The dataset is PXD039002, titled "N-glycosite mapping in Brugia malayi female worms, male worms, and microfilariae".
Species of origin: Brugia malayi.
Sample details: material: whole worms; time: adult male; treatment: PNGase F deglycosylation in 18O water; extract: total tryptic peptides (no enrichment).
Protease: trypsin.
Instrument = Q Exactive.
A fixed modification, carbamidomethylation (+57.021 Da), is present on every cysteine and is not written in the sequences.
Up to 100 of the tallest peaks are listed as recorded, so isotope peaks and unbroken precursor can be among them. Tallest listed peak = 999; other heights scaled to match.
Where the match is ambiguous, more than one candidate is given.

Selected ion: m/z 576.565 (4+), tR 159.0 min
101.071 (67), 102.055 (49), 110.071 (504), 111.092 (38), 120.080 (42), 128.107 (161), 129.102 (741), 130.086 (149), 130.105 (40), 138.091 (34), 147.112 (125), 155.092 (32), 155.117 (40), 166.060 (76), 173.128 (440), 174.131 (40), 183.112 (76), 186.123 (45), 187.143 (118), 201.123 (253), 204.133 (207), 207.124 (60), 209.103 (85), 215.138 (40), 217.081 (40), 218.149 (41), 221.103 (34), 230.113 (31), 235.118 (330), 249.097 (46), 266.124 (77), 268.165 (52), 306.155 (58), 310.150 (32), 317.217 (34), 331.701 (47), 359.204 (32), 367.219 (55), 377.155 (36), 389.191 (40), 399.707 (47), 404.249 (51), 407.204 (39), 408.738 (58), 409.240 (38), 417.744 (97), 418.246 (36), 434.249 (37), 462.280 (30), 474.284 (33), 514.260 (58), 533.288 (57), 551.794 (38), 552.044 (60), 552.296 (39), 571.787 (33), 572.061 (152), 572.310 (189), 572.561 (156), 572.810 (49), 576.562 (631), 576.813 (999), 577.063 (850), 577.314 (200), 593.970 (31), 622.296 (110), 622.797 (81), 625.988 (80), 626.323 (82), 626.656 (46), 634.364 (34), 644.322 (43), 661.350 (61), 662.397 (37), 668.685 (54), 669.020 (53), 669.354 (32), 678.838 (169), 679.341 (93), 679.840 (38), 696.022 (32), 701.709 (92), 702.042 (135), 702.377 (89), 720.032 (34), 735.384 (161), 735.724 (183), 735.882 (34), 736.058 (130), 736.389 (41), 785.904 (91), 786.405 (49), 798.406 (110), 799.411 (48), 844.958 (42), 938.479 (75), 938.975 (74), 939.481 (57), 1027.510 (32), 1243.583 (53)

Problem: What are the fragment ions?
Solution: 147.112 y_1; 204.133 y_2; 317.217 y_3; 404.249 y_4; 533.288 y_5; 661.350 y_6; 798.406 y_7; 399.707 y_7²⁺; 1027.510 y_9; 514.260 y_9²⁺; 1243.583 y_11; 622.296 y_11²⁺; 678.838 y_12²⁺; 735.384 y_13²⁺; 785.904 y_14²⁺; 938.479 y_17²⁺; 625.988 y_17³⁺; 668.685 y_18³⁺; 701.709 y_19³⁺; 551.794 y_20⁴⁺; 201.123 b_2; 662.397 b_6; 331.701 b_6²⁺; 367.219 b_7²⁺; 417.744 b_8²⁺; 474.284 b_9²⁺; 129.102 y_1-H2O; 130.086 y_1-NH3; 186.123 y_2-H2O; 644.322 y_6-NH3; 183.112 b_2-H2O; 408.738 b_8-H2O²⁺; 173.128 a_2; 572.061 parent-H2O⁴⁺; 572.310 parent-NH3⁴⁺; 576.562 parent⁴⁺; 187.143 TI-CO internal; 207.124 PH-CO internal; 209.103 HA internal; 215.138 TI internal; 217.081 SE internal; 230.113 TQ internal; 235.118 PH internal; 266.124 QH internal; 306.155 PHA internal; 310.150 HAT internal; 407.204 PHAT internal; 434.249 KPHA internal; 462.280 VKPH internal; 101.071 imm Q; 102.055 imm E; 110.071 imm H; 130.105 y_1-H2O M+1; 174.131 a_2 M+1; 409.240 b_8-H2O²⁺ M+1; 418.246 b_8²⁺ M+1; 552.044 y_20⁴⁺ M+1; 552.296 y_20⁴⁺ M+2; 572.561 parent-NH3⁴⁺ M+1; 572.810 parent-NH3⁴⁺ M+2; 576.813 parent⁴⁺ M+1; 577.063 parent⁴⁺ M+2; 577.314 parent⁴⁺ M+3; 622.797 y_11²⁺ M+1; 626.323 y_17³⁺ M+1; 626.656 y_17³⁺ M+2; 669.020 y_18³⁺ M+1; 669.354 y_18³⁺ M+2; 679.341 y_12²⁺ M+1; 679.840 y_12²⁺ M+2; 702.042 y_19³⁺ M+1; 702.377 y_19³⁺ M+2; 735.882 y_13²⁺ M+1; 736.389 y_13²⁺ M+2; 786.405 y_14²⁺ M+1; 799.411 y_7 M+1; 938.975 y_17²⁺ M+1; 939.481 y_17²⁺ M+2

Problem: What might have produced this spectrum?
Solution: {"VTVKPHATILSETQHQESLGK": "99%"}